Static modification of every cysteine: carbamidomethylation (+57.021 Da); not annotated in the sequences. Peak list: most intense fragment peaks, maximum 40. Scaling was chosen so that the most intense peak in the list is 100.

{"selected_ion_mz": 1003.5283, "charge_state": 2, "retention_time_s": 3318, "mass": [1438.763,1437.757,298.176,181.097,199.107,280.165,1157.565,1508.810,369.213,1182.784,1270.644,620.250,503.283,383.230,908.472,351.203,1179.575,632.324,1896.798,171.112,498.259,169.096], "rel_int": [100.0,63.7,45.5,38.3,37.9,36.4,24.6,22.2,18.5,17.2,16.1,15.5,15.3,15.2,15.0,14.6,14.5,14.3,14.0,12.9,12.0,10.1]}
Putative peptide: AEPTVAPALTFYLENEIK (confidence 90%)
PTMs: none
Precursor error: +0.6 ppm
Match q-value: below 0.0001
Source protein: Exocyst complex component SEC3 (SEC3, P33332)
Residues: 1014-1031
Species: Saccharomyces cerevisiae
Residues whose order the peaks leave open: A1-V5, P7-F11, Y12-L13, N15-K18
Assignments:
ion	m/z
y4+	503.28
y5+	632.32
y7+	908.47
y12+	1437.76
y13+	1508.81
b5+	498.26
PTV-H2O internal	280.17
PTV internal	298.18
PTVA internal	369.21
PALT internal	383.23
y12+ isotope	1438.76

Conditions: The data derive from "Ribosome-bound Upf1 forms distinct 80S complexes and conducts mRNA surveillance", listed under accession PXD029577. Source species: Saccharomyces cerevisiae. The protease used was trypsin.